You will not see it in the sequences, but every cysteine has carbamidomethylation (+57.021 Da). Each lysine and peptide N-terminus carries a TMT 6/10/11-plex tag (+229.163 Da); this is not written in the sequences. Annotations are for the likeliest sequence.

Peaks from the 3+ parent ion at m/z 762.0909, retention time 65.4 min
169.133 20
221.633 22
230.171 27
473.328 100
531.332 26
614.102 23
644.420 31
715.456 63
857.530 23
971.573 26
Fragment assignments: {"473.33": "y2 +PK", "531.33": "b3 +TSI", "644.42": "b4 +L", "715.46": "b5 +A", "857.53": "b7 +AA", "971.57": "b8 +N", "230.17": "whole tag"}
Peptide call: TSILAAANPVESQWNPK (90%)
Modifications: only the fixed ones; Molecular formula: C97[13C]8H168N24[15N]2O30; Share of listed intensity explained: 82%; Bonds covered: 6 of 16; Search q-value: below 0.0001; Protein match: DNA replication licensing factor MCM4 (mcm4, Q6NZV2); Taxon: Danio rerio; Precursor neutral mass: 2283.251 Da

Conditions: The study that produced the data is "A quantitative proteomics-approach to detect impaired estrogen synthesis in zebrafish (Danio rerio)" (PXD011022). Material from Danio rerio was analysed. Sample conditions: material: testis; time: 21 days exposure. enzyme=trypsin. Instrument: Q Exactive.